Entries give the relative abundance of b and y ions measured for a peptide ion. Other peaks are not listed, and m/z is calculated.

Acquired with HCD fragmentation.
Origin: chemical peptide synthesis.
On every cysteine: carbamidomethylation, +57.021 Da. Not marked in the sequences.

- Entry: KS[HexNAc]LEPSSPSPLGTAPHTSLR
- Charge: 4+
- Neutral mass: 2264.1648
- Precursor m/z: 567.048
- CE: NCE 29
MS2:
(175.119, 5) y1
(307.174, 8) y5(2+)
(355.701, 43) y6(2+)
(375.235, 4) y3
(383.884, 22) y11(3+)
(391.219, 7) y7(2+)
(441.743, 9) y8(2+)
(445.246, 9) y13(3+)
(470.254, 27) y9(2+)
(476.283, 9) y4
(526.796, 5) y10(2+)
(535.618, 2) y16(3+)
(558.775, 8) b9(2+)
(575.322, 74) y11(2+)
(613.342, 12) y5
(618.838, 10) y12(2+)
(667.365, 21) y13(2+)
(710.394, 100) y6
(710.881, 7) y14(2+)
(754.397, 2) y15(2+)
(781.432, 18) y7
(802.923, 52) y16(2+)
(867.444, 5) y17(2+)
(882.479, 15) y8
(895.452, 21) b16(2+)
(923.987, 1) y18(2+)
(939.501, 45) y9
(1052.585, 9) y10
(1149.637, 8) y11
(1236.670, 2) y12
(1333.722, 2) y13

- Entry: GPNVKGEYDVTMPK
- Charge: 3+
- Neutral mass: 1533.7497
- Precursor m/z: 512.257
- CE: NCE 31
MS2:
(147.113, 34) y1
(155.081, 16) b2
(244.166, 100) y2
(269.124, 8) b3
(368.193, 3) b4
(375.206, 16) y3
(476.254, 38) y4
(480.725, 12) b9(2+)
(530.259, 2) b10(2+)
(575.322, 24) y5
(584.289, 17) y10(2+)
(633.824, 10) y11(2+)
(682.352, 27) b7
(690.349, 28) y6
(690.845, 23) y12(2+)
(845.415, 7) b8
(853.412, 8) y7
(960.442, 27) b9
(1039.476, 16) y9
(1059.510, 2) b10

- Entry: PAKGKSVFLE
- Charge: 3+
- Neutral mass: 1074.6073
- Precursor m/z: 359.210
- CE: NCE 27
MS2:
(148.060, 100) y1
(169.097, 11) b2
(261.145, 8) y2
(297.192, 5) b3
(334.708, 11) b7(2+)
(354.214, 2) b4
(408.242, 97) b8(2+)
(464.784, 18) b9(2+)
(482.309, 5) b5
(569.341, 3) b6
(668.409, 11) b7
(815.477, 7) b8

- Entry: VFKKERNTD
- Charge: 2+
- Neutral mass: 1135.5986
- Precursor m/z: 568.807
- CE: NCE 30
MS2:
(247.144, 12) b2
(375.239, 5) b3
(381.691, 4) y6(2+)
(445.738, 100) y7(2+)
(451.764, 7) b7(2+)
(502.288, 10) b8(2+)
(505.237, 10) y4
(519.272, 75) y8(2+)
(634.279, 33) y5
(762.374, 77) y6
(890.469, 54) y7
(1037.537, 6) y8

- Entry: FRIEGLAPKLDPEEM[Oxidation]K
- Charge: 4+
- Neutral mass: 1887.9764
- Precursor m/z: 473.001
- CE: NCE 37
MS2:
(147.113, 21) y1
(294.148, 23) y2
(302.166, 3) b5(2+)
(304.177, 30) b2
(325.147, 13) y5(2+)
(417.261, 9) b3
(423.191, 13) y3
(503.250, 6) y8(2+)
(546.303, 32) b4
(551.776, 21) y9(2+)
(563.343, 5) b10(2+)
(587.295, 7) y10(2+)
(603.325, 100) b5
(620.856, 19) b11(2+)
(649.286, 59) y5
(669.382, 4) b12(2+)
(716.409, 64) b6
(764.313, 10) y6
(787.446, 32) b7
(877.397, 16) y7
(1005.492, 4) y8
(1102.545, 2) y9

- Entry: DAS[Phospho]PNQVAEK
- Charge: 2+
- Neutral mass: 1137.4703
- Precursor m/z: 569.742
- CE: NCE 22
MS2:
(147.113, 19) y1
(187.071, 40) b2
(276.155, 19) y2
(347.193, 45) y3
(354.070, 63) b3
(393.211, 23) y7(2+)
(446.261, 24) y4
(476.710, 59) y8(2+)
(565.165, 5) b5
(574.320, 13) y5
(688.362, 9) y6
(693.224, 7) b6
(785.415, 100) y7
(792.292, 11) b7
(863.329, 4) b8
(952.414, 41) y8
(992.372, 9) b9